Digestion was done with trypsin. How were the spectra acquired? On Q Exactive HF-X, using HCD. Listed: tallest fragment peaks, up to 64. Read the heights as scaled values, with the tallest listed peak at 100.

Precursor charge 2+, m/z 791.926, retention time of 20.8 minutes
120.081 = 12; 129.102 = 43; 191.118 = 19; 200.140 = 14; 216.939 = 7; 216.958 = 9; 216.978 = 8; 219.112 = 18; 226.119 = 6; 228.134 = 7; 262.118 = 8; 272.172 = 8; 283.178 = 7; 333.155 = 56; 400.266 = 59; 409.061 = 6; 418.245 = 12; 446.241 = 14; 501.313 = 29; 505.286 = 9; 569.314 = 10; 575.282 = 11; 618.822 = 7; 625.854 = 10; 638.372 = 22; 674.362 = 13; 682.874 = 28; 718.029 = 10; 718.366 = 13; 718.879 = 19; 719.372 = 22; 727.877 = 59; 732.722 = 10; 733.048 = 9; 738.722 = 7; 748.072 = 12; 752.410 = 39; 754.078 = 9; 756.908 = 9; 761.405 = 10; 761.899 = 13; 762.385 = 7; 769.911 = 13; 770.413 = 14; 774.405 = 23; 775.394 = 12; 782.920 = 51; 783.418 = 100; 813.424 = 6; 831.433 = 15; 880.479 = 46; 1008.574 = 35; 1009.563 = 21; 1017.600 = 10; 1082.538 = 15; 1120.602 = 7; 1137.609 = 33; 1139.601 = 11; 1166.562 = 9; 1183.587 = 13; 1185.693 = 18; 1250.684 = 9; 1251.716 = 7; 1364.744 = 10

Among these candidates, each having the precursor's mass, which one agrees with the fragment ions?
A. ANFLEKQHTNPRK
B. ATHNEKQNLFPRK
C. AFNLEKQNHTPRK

C, namely AFNLEKQNHTPRK. The b and y ions that match come to 14 for A, 3 for B and 20 for C.

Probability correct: 99%
Peak assignments: 783.418 prec-NH3 2+, 400.266 y3, 333.155 b3, 782.920 prec-H2O 2+, 880.479 y7, 129.102 y1-H2O, 752.410 y6, 1008.574 y8, 1137.609 y9, 501.313 y4, 682.874 y11 2+, 638.372 y5, 191.118 a2, 718.879 b12 2+, 219.112 b2, 831.433 b7, 1082.538 b9, 446.241 b4, 200.140 internal-NL-CO, 674.362 y11-NH3 2+, 1183.587 b10, 418.245 a4, 120.081 imm F, 575.282 b5, 625.854 y10 2+, 569.314 y9 2+, 1364.744 y11, 1166.562 b10-NH3, 1250.684 y10, 262.118 internal-FN, 228.134 internal-NL, 1120.602 y9-NH3, 813.424 b7-H2O